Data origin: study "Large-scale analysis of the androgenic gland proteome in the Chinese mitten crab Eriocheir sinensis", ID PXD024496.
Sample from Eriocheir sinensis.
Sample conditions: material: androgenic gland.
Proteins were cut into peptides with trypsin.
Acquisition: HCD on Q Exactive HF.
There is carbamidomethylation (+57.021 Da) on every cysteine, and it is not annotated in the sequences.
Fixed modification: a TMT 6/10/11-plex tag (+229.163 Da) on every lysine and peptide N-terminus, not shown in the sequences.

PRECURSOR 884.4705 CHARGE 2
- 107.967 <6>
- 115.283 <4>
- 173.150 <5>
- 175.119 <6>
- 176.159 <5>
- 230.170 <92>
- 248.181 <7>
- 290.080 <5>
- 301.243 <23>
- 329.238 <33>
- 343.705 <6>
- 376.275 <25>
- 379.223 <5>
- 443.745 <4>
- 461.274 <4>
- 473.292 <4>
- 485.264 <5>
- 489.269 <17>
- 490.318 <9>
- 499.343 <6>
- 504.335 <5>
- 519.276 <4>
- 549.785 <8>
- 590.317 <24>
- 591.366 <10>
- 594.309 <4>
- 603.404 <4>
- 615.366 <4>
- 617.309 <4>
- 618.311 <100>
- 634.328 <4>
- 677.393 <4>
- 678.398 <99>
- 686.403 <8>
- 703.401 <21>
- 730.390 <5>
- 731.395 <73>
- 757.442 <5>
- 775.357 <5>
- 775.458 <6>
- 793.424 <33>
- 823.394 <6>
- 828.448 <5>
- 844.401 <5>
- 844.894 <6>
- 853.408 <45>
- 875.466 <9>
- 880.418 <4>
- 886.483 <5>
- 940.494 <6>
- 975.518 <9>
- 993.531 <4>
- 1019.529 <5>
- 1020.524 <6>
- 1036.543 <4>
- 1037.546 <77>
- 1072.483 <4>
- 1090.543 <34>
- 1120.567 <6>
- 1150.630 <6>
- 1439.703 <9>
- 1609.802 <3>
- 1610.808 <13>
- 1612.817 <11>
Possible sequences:
#1 VCEIPFN[+0.9840]STNK (99%)
PTMs: deamidation on N7 | Theoretical neutral mass: 1766.9279 Da | Precursor error: -0.8 ppm | Bonds covered: 10 of 10 | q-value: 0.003 | Measured neutral mass: 1766.926 Da
Ions assigned:
  230.170 cleaved tag
  290.080 internal CE
  301.243 a1
  329.238 b1
  376.275 y1
  461.274 a2
  473.292 y2-NH3
  489.269 b2
  490.318 y2
  519.276 y7(2+)
  590.317 a3
  591.366 y3
  618.311 b3
  678.398 y4
  703.401 a4
  731.395 b4
  793.424 y5
  828.448 b5
  875.466 prec-H2O(2+)
  940.494 y6
  975.518 b6
  1019.529 y7-H2O
  1020.524 y7-NH3
  1037.546 y7
  1090.543 b7
  1150.630 y8
  1439.703 y10